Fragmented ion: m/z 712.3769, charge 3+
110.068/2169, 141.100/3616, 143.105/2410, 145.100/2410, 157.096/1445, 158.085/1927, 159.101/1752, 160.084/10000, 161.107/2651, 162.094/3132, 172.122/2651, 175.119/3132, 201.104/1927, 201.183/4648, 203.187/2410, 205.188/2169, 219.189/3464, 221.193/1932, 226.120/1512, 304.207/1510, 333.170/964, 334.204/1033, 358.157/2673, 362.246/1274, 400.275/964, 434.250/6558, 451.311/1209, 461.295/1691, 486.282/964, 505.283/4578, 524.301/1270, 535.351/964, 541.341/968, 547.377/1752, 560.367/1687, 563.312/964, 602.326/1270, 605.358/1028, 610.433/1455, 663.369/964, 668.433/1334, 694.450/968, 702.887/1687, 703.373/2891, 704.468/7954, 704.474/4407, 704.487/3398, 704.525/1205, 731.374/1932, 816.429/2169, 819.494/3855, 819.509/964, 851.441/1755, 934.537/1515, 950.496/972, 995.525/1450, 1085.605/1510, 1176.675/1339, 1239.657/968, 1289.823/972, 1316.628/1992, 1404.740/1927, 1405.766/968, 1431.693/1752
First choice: [iTRAQ8plex]-EAPEPMELDDPK[iTRAQ8plex]R
Match probability: 0.99
Modified residues: an iTRAQ 8-plex tag on the N-terminus and an iTRAQ 8-plex tag on K12
Chemical formula: C78[13C]14H151N23[15N]2O30S
Calculated mass: 2134.1190 Da
Precursor error: -4.7 ppm
Explained intensity: 27%
Backbone bonds with an ion: 9 of 12
From protein: Signal transducer and activator of transcription 1 (Stat1, P42225)
Position in protein: 686-698
Organism: Mus musculus
Neutral mass: 2134.109 Da
Explained peaks:
- y1, 175.12
- int ELD, 358.16
- b1, 434.25
- b2, 505.28
- y6^2, 524.30
- y9^2, 702.89
- y3, 704.47
- b4, 731.37
- y4, 819.49
- y12^2, 851.44
- y5, 934.54
- y7, 1176.68
- b9, 1316.63
- y9, 1404.74

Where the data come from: The material is from Mus musculus. Recorded for this sample: material: cultured fibroblast cells; time: 24 h treatment; medium: DMEM with 10% fetal bovine serum; mixed in run: normal NIH-3T3 and Ras-transformed NIH-3T3 cells treated with vehicle (DMSO), geldanamycin, PU-H71 or pochoxime A. Proteins were digested with trypsin. The peptides were measured on TripleTOF 5600.